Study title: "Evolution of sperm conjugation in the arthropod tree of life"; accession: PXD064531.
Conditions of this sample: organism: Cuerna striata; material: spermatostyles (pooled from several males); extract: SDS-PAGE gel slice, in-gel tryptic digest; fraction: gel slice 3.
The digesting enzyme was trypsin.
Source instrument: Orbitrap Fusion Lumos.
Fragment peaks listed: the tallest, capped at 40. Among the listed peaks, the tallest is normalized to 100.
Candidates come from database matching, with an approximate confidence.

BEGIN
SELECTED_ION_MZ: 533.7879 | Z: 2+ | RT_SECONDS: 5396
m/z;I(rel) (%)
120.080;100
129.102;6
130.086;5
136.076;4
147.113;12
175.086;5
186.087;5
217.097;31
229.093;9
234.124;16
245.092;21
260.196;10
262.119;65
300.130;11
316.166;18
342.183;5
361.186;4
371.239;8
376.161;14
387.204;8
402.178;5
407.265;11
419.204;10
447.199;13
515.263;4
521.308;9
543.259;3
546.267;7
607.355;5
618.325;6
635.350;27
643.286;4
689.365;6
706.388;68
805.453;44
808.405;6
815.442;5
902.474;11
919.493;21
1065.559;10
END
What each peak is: 147.113 (y1) | 260.196 (y2) | 407.265 (y3) | 521.308 (y4) | 635.350 (y5) | 706.388 (y6) | 805.453 (y7) | 919.493 (y8) | 262.119 (b2) | 361.186 (b3) | 546.267 (b5) | 129.102 (y1-H2O) | 130.086 (y1-NH3) | 618.325 (y5-NH3) | 689.365 (y6-NH3) | 902.474 (y8-NH3) | 245.092 (b2-NH3) | 643.286 (b6-NH3) | 234.124 (a2) | 186.087 (int. AN) | 229.093 (int. NN) | 300.130 (int. ANN) | 376.161 (int. NNF) | 447.199 (int. ANNF) | 120.080 (immonium F)
Peptide: FNVANNFLK
Assignment confidence: 99%
Modified residues: none; Formula: C50H75N13O13; Calculated mass: 1065.5607 Da; Backbone bonds with an ion: 8 of 8; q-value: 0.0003; Specificity: one end was not made by the enzyme